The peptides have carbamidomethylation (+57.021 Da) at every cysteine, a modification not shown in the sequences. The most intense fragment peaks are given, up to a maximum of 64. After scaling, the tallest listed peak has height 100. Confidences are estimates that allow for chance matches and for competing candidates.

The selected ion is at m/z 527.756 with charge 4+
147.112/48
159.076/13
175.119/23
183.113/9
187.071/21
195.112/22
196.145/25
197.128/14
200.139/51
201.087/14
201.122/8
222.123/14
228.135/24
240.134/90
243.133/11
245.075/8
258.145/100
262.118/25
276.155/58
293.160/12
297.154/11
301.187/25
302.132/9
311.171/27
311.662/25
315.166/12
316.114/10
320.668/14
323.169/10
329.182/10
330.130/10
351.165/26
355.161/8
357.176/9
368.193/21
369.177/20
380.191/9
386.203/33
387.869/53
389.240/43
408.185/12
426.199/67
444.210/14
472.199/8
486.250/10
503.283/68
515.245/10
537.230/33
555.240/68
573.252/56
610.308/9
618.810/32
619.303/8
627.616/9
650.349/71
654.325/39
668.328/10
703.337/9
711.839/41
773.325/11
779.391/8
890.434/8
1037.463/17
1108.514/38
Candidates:
  EKADEIDAKAEEEFNIEK (prob. 99%)
Formula: C90H142N22O36; Calculated monoisotopic mass: 2106.9957 Da; Bond coverage: 14 of 17; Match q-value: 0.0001; Measured neutral mass: 2106.995 Da
Assignments: y1 at 147.112 | y2 at 276.155 | y3 at 389.240 | y4 at 503.283 | y5 at 650.349 | y6 at 779.391 | y9 at 1108.514 | y10²⁺ at 618.810 | y11²⁺ at 654.325 | y12²⁺ at 711.839 | b2 at 258.145 | b3 at 329.182 | b4 at 444.210 | b5 at 573.252 | y4-NH3 at 486.250 | y12-NH3²⁺ at 703.337 | b2-H2O at 240.134 | b3-H2O at 311.171 | b4-H2O at 426.199 | b5-H2O at 555.240 | b6-H2O at 668.328 | a3 at 301.187 | int(AD-CO) at 159.076 | int(AD) at 187.071 | int(KA) at 200.139 | int(AE) at 201.087 | int(NI) at 228.135 | int(EI) at 243.133 | int(DE) at 245.075 | int(FN) at 262.118 | int(KAD) at 315.166 | int(ADE) at 316.114 | int(AEE) at 330.130 | int(NIE) at 357.176 | int(DAKA) at 386.203

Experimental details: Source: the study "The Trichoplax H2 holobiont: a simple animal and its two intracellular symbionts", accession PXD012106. Material from Trichoplax sp. H2 was analysed. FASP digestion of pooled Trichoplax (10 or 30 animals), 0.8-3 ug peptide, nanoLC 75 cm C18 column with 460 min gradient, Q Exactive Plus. The sample: material: whole animals. Protease: trypsin. Fragmentation was carried out by HCD.